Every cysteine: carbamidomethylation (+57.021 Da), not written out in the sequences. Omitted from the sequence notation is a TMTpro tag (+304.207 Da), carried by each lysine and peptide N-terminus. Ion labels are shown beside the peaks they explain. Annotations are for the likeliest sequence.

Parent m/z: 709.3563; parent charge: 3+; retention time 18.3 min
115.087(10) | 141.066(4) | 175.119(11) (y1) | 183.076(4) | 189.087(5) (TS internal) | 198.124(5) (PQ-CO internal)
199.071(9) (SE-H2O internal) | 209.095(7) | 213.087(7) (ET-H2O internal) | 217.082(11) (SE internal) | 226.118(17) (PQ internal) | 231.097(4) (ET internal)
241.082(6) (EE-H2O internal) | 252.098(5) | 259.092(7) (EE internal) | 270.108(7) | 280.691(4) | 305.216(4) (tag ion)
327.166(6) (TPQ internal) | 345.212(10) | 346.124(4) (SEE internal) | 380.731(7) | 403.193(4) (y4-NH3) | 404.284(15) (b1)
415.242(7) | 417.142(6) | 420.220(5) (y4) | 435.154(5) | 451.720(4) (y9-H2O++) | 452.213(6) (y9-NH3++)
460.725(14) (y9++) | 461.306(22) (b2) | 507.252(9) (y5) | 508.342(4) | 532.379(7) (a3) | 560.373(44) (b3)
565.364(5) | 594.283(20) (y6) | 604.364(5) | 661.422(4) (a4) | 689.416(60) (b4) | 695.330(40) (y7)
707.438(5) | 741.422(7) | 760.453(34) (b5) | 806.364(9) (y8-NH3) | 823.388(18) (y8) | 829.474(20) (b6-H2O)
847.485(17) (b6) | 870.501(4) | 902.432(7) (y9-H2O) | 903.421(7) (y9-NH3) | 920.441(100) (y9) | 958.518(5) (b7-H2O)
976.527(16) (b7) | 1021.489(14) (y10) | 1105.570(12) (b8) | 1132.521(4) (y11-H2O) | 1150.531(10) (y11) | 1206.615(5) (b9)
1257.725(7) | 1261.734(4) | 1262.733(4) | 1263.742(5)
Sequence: VGVEASEETPQTSSSSAR
Certainty: 99%
Also possible: none
Calculated mass: 2125.0460 Da
Error: +0.5 ppm
Share of listed intensity explained: 84%
Protein match: GRB10-interacting GYF protein 2 (GIGYF2, Q6Y7W6)
Protein positions: 362-379
Species: Homo sapiens

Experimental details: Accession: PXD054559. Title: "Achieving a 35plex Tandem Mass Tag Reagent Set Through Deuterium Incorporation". The sample under study is from Homo sapiens. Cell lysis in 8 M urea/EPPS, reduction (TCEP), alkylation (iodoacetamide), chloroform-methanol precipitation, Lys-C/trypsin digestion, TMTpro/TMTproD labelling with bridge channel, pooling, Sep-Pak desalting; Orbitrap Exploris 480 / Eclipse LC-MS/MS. Sample details: material: cells. The proteins were cleaved with trypsin. These are HCD spectra.